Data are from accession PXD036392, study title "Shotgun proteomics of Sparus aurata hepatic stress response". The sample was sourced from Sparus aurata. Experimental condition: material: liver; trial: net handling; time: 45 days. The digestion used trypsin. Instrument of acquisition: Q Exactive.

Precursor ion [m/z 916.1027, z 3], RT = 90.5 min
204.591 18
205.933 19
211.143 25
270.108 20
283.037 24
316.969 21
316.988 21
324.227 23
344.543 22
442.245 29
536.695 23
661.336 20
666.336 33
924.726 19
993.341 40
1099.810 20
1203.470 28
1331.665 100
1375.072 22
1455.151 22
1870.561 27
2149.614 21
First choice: QC(+57.02)TDC(+57.02)GAAEPLLVPGDLTDEETVKK
Confidence: toss-up
Neutral mass: 2745.286 Da
Marked peaks:
- 1331.665: y12
- 993.341: b9
- 666.336: y12++
- 1203.470: b11
- 324.227: internal PLL
- 270.108: internal PGD